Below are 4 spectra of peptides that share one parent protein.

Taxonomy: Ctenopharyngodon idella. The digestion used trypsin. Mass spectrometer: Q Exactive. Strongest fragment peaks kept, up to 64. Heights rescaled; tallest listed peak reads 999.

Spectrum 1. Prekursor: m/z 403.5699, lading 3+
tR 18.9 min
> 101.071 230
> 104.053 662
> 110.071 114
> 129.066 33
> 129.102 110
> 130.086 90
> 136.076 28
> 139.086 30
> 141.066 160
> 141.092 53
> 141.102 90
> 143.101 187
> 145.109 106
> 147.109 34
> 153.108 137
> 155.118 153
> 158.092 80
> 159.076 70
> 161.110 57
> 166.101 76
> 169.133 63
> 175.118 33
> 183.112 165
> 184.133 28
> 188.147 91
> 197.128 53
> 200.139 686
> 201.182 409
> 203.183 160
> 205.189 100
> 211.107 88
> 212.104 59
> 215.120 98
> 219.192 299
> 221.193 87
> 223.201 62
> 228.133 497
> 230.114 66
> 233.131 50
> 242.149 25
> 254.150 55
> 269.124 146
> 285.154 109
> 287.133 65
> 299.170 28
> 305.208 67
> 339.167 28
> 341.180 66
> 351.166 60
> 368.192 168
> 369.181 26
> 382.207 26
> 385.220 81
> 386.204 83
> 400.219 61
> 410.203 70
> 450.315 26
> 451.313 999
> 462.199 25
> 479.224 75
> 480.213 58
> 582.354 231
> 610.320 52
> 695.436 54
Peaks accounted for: y1 (451.313) | y2 (582.354) | y3 (695.436) | b2 (228.133) | b3 (285.154) | b4 (386.204) | b2-NH3 (211.107) | b4-H2O (368.192) | b4-NH3 (369.181) | b6-NH3 (610.320) | a2 (200.139) | internal GT-H2O (141.066) | internal GT (159.076) | internal TQ-H2O (212.104) | internal TQ (230.114) | internal QL (242.149) | internal GTQ-H2O (269.124) | internal GTQ (287.133) | internal LGTQ (400.219) | imm. Q (101.071) | imm. M (104.053) | tag ion (305.208)
Sequence: NLGTQLMK[iTRAQ8plex]
Confidence in the match: 0.99

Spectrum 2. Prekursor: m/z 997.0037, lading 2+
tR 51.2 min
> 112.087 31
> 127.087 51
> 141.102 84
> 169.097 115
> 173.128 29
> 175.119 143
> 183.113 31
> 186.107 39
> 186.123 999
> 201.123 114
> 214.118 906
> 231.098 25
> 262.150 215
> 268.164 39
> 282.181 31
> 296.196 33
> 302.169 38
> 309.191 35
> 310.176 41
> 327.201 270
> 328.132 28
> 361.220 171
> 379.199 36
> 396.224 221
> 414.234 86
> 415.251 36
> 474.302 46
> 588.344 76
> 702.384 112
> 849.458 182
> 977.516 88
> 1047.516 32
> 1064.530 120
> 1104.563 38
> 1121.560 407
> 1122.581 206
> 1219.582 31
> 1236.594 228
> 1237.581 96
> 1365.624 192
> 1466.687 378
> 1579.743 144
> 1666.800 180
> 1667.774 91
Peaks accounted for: y1 (175.119) | y2 (262.150) | y3 (361.220) | y4 (474.302) | y5 (588.344) | y6 (702.384) | y7 (849.458) | y8 (977.516) | y9 (1064.530) | y10 (1121.560) | y11 (1236.594) | y12 (1365.624) | y13 (1466.687) | y15 (1666.800) | b2 (214.118) | b3 (327.201) | b4 (414.234) | y9-NH3 (1047.516) | y11-NH3 (1219.582) | b3-H2O (309.191) | b3-NH3 (310.176) | b4-H2O (396.224) | a2 (186.123) | internal LS-CO (173.128) | internal LS-H2O (183.113) | internal LS (201.123) | internal TE (231.098) | internal SLT (302.169) | internal LSLT (415.251) | imm. R-NH3 (112.087)
Sequence: NVLSLTEDGSQFNNLVSR
Confidence in the match: 0.99

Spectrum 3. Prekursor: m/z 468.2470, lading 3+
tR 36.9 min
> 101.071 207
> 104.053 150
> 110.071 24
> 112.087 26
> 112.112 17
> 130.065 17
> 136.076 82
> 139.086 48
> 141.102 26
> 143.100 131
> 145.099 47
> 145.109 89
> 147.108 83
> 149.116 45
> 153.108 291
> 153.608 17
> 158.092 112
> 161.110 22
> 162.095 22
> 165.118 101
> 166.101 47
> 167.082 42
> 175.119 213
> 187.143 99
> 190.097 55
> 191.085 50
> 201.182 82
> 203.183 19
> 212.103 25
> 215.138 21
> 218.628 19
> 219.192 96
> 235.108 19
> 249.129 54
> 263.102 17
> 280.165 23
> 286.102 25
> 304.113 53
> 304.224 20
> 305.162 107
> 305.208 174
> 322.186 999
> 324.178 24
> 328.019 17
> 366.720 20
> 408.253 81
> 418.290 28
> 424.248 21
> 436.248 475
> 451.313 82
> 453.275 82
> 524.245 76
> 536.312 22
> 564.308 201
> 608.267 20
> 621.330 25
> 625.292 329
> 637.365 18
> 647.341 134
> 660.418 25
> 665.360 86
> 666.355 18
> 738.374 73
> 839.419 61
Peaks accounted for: y1 (175.119) | y2 (322.186) | y4 (524.245) | y5 (625.292) | y6 (738.374) | y7 (839.419) | b1 (436.248) | b2 (564.308) | b3 (665.360) | y1-NH3 (158.092) | y2-NH3 (305.162) | y5-NH3 (608.267) | b3-H2O (647.341) | a1 (408.253) | a2 (536.312) | a3 (637.365) | internal TI-CO (187.143) | internal TI (215.138) | internal DF-CO (235.108) | internal DF (263.102) | internal TSD-H2O (286.102) | internal TSD (304.113) | imm. Q (101.071) | imm. M (104.053) | imm. R-NH3 (112.087)
Sequence: [iTRAQ8plex]-MQTITSDFR
Confidence in the match: 0.99

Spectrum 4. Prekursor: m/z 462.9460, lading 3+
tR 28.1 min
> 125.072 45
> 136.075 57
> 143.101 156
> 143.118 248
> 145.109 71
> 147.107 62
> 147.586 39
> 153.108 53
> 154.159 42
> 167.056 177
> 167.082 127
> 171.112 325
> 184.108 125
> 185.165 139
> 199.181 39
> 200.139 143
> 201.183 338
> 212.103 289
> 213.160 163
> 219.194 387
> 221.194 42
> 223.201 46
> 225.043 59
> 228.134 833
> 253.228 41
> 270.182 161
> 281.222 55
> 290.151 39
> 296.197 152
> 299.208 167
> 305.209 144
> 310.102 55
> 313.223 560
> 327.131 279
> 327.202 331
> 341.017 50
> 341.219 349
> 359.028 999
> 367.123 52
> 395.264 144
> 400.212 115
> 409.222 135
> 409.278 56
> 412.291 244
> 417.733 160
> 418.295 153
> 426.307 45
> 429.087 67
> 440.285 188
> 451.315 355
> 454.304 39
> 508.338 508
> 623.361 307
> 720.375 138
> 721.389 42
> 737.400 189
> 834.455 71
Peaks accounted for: y1 (451.315) | y2 (508.338) | y3 (623.361) | y4 (737.400) | y5 (834.455) | y5++ (417.733) | b2 (171.112) | b3 (228.134) | b4 (341.219) | b5 (440.285) | y4-NH3 (720.375) | y5-NH3++ (409.222) | a2 (143.118) | a3 (200.139) | a4 (313.223) | a5 (412.291) | internal GIV (270.182) | internal PND (327.131) | internal GGIV (327.202) | tag ion (305.209)
Sequence: LGGIVLPNDGK[iTRAQ8plex]
Confidence in the match: 0.99

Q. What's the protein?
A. Integrin beta (ITGB1, A0A344UYH3).

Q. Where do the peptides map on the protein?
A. NLGTQLMK (158-165), MQTITSDFR (167-175), NVLSLTEDGSQFNNLVSR (205-222), LGGIVLPNDGK (274-284).

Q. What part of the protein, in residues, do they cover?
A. 6% coverage, from 46 of 783 residues.